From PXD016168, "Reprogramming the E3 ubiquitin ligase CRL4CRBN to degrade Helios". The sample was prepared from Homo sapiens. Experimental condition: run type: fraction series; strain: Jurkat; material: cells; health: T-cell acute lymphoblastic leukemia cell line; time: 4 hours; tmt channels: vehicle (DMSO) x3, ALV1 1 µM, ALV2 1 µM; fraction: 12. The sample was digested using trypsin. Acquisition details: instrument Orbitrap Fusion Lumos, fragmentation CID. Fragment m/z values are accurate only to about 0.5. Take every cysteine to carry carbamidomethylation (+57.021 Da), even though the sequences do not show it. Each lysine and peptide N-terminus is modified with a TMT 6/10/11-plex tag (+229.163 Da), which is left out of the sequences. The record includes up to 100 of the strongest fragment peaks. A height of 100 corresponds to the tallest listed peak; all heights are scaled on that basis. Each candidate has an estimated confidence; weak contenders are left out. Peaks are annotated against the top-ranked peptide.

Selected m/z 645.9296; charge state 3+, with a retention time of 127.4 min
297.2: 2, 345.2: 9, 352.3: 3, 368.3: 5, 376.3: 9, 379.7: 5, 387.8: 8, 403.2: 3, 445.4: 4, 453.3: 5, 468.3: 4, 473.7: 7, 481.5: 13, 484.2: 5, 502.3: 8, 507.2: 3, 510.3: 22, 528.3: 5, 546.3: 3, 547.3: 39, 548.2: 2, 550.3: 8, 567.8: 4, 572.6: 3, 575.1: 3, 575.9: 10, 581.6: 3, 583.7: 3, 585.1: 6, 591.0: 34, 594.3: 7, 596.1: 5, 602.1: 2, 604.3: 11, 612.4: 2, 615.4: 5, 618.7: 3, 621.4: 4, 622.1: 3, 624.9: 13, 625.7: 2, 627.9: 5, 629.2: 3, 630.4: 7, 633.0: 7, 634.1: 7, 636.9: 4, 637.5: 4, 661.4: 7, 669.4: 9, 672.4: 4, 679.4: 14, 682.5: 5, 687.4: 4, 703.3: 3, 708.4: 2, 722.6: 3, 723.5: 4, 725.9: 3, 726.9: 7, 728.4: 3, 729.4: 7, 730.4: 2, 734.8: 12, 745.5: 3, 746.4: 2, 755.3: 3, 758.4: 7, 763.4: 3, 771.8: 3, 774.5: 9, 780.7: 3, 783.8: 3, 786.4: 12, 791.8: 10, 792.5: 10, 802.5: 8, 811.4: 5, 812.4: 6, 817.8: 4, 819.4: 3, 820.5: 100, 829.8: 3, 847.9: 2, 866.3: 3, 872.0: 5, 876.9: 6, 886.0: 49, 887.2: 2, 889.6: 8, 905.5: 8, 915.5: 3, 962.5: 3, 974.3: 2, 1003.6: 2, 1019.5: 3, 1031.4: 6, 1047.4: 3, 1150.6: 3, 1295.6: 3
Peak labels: 297.2 = y2+; 468.3 = y5+; 615.4 = y6+; 672.4 = y7+; 729.4 = y8+; 786.4 = y9+; 974.3 = y11+; 1031.4 = y12+; 345.2 = b1+; 630.4 = b4+; 687.4 = b5+; 758.4 = b6+; 905.5 = b7+; 962.5 = b8+; 1019.5 = b9+; 510.3 = b9++; 1150.6 = b10+; 575.9 = b10++; 604.3 = b11++; 734.8 = b14++; 791.8 = b16++; 820.5 = b17++; 886.0 = b18++; 669.4 = b5-H2O+; 730.4 = y8+ M+1
Match: DPGMGAM(ox)GGMGGGM(ox)GGGMF, probability 50%; DPGM(ox)GAMGGMGGGM(ox)GGGMF, probability 25%; DPGMGAM(ox)GGMGGGMGGGM(ox)F, probability 10%
Protein: 60 kDa heat shock protein, mitochondrial (HSPD1, P10809)
Residues: 555-573
Protein's organism: Homo sapiens
Measured neutral mass: 1934.767 Da